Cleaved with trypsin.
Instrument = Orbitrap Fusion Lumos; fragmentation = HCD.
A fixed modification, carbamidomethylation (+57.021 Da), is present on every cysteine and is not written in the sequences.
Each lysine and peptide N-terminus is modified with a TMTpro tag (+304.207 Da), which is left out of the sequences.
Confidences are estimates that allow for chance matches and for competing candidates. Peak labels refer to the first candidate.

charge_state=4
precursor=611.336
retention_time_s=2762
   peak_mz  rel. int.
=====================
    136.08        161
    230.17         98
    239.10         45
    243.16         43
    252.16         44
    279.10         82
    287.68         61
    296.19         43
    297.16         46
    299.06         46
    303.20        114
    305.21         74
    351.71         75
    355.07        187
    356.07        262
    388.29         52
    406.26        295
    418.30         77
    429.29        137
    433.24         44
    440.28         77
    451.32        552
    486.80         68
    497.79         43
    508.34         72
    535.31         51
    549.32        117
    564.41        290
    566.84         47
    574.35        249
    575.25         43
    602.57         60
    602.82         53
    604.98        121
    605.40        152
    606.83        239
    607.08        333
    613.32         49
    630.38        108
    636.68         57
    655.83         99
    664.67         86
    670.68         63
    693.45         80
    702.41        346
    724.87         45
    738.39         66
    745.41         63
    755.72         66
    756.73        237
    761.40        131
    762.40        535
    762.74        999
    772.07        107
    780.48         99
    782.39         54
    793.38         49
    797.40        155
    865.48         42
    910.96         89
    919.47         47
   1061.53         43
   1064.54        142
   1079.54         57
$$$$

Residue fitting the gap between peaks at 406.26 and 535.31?
The residue matching the gap of 129.05 is glutamate (E), residue mass 129.04.

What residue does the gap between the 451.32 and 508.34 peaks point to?
Subtraction gives 57.02, which matches the residue mass of glycine (G) (57.02).

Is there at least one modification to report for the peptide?
No modification to report.

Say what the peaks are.
  451.32 y1+
  508.34 y2+
  605.40 y3+
  303.20 y3++
  566.84 y8++
  745.41 y11++
  549.32 y12+++
  636.68 y14+++
  406.26 b1+
  535.31 b2+
  797.40 b4+
  655.83 b8++
  919.47 b13++
  613.32 b13+++
  702.41 y4-NH3+
  351.71 y4-NH3++
  1064.54 b6-H2O+
  724.87 b9-H2O++
  910.96 b13-NH3++
  606.83 prec-H2O++++
  607.08 prec-NH3++++
  305.21 tag ion

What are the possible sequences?
TEFDRELDRGSLNPGK, probability 0.99
Probably co-isolated: TPAQYDASELK (3+), giving y2+ 564.41, b3+ 574.35, y3+ 693.45, y4+ 780.48, b5+ 865.48